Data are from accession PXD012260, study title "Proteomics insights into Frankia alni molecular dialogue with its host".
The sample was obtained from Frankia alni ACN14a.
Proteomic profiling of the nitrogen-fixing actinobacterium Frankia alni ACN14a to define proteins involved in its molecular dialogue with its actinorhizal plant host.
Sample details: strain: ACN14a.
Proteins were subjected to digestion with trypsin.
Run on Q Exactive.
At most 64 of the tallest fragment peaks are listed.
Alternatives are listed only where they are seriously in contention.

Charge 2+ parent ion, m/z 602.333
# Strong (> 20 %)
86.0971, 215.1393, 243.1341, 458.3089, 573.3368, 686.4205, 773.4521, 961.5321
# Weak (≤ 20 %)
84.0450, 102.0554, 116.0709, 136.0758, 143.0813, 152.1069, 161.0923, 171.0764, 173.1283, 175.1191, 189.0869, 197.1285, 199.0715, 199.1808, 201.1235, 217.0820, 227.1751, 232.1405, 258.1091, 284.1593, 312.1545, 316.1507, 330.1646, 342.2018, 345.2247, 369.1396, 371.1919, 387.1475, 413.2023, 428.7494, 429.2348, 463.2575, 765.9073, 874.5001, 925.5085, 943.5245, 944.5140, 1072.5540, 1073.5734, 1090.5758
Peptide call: LESTSLDLLGR
Chance of being right: 0.99
Next best: none found
Formula: C51H90N14O19 | Explained intensity: 92% | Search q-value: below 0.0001 | Precursor neutral mass: 1202.651 Da | Residues whose order the peaks leave open: none
What each peak is: 175.1191 = y(1) | 232.1405 = y(2) | 345.2247 = y(3) | 458.3089 = y(4) | 573.3368 = y(5) | 686.4205 = y(6) | 773.4521 = y(7) | 874.5001 = y(8) | 961.5321 = y(9) | 1090.5758 = y(10) | 243.1341 = b(2) | 330.1646 = b(3) | 428.7494 = y(8)-H2O^2 | 943.5245 = y(9)-H2O | 944.5140 = y(9)-NH3 | 312.1545 = b(3)-H2O | 413.2023 = b(4)-H2O | 215.1393 = a(2) | 161.0923 = int(ST-CO) | 171.0764 = int(ST-H2O) | 173.1283 = int(SL-CO) | 189.0869 = int(ST) | 199.0715 = int(ES-H2O) | 199.1808 = int(LL-CO) | 201.1235 = int(SL) | 217.0820 = int(ES) | 227.1751 = int(LL) | 316.1507 = int(SLD) | 342.2018 = int(LDL) | 429.2348 = int(SLDL) | 84.0450 = imm. E-H2O | 86.0971 = imm. L/I | 102.0554 = imm. E